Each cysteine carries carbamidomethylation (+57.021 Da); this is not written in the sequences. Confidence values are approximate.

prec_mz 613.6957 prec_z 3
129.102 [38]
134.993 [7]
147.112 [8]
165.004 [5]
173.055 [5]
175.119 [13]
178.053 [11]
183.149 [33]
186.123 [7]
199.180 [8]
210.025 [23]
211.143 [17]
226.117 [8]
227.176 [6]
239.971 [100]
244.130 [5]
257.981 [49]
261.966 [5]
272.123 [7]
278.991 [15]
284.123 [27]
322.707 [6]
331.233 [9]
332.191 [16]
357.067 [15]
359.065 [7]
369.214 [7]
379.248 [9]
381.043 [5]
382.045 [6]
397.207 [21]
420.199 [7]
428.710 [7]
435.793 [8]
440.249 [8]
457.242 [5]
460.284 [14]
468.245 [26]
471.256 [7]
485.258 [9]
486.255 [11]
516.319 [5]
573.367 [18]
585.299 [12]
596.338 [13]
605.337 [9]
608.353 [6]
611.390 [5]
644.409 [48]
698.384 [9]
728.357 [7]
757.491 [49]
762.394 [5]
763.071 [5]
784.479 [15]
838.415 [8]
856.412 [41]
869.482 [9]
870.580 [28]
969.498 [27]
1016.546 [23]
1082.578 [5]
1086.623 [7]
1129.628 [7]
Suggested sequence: N(+0.98)GVGKVGDQILLAIKGQK
Assignment confidence: very strong
Competing matches: -
Modified residues: deamidation on N1 | Precursor error: +1.5 ppm | Cleavages seen: 12 of 17 | Taxon: Homo sapiens | Precursor neutral mass: 1838.065 Da
Fragment annotation: 757.491 (y7); 644.409 (y6); 856.412 (b9); 129.102 (y1-H2O); 870.580 (y8); 969.498 (b10); 573.367 (y5); 332.191 (y3); 784.479 (y15 2+); 460.284 (y4); 379.248 (y7 2+); 485.258 (b10 2+); 435.793 (y8 2+); 147.112 (y1); 428.710 (b9 2+); 420.199 (b9-NH3 2+); 272.123 (b3); 728.357 (b8); 322.707 (y6 2+); 173.055 (b2); 244.130 (a3); 1082.578 (b11); 457.242 (b5)

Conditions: The study covers Homo sapiens and Mus musculus. Protease: trypsin. Mass spectrometer: Q Exactive.